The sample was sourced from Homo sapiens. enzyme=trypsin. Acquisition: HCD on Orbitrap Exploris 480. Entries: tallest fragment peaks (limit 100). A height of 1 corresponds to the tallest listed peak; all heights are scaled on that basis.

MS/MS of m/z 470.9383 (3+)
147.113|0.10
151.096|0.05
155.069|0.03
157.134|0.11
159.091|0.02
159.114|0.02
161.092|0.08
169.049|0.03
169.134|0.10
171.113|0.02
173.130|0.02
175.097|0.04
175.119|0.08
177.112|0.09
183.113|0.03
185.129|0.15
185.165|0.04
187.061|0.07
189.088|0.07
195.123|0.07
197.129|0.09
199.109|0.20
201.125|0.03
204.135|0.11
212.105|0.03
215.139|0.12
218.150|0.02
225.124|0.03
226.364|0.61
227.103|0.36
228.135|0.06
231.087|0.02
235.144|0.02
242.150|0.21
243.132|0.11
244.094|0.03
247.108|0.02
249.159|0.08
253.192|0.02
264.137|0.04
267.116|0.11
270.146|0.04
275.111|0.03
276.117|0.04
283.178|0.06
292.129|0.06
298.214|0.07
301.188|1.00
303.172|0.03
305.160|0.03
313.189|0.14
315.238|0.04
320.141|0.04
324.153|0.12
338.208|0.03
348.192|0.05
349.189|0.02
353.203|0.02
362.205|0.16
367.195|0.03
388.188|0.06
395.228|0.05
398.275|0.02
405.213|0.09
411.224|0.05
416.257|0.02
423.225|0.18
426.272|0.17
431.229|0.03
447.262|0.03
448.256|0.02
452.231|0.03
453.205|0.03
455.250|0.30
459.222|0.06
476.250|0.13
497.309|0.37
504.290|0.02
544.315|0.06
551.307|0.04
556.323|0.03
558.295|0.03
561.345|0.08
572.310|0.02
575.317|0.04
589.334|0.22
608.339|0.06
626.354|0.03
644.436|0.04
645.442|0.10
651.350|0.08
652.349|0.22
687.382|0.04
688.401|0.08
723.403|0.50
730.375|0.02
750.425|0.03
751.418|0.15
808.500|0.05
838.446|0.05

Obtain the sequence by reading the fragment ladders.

Precursor m/z 470.9383 at 3+ works out to 1409.793 Da neutral mass.

Reading from the C-terminal end, the y series starts at water plus a proton (19.018):
y1 147.113: +128.095 = K
y2 204.135: +57.022 = G
y3 301.188: +97.053 = P
y5 497.309: +196.121 = maybe P + V; order not shown
y6 626.354: +129.045 = E
y7 723.403: +97.049 = P
Delta (MH+ - last y): 687.40 = a gap (residues unknown)

b series | from N-terminus | start H+ (1.007):
b2 185.129: +184.122 = maybe A + L/I; order not shown
b3 298.214: +113.085 = L/I
b4 426.272: +128.058 = Q
b5 589.334: +163.062 = Y
b6 688.401: +99.067 = V

That gives [184.122 Da]LQYVPE[196.121 Da]PGK; these steps do not settle the rest. L is written for L/I.

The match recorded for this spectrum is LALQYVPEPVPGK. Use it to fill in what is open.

The gap of 184.122 is LA, calculated 184.121.
The gap of 196.121 is PV, calculated 196.121.
The whole peptide comes to 1409.792 Da, against 1409.793 measured.

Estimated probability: 0.99
Fragment ions: 301.188 (y3), 723.403 (y7), 497.309 (y5), 589.334 (b5), 423.225 (int VPEP), 426.272 (b4), 362.205 (y7 2+), 185.129 (b2), 313.189 (int ALQ), 476.250 (int ALQY), 204.135 (y2), 157.134 (a2), 147.113 (y1), 405.213 (int LQY), 249.159 (y5 2+), 688.401 (b6), 298.214 (b3), 608.339 (y6-H2O), 283.178 (y3-H2O), 151.096 (y3 2+), 626.354 (y6), 353.203 (y7-H2O 2+), 398.275 (a4), 572.310 (b5-NH3)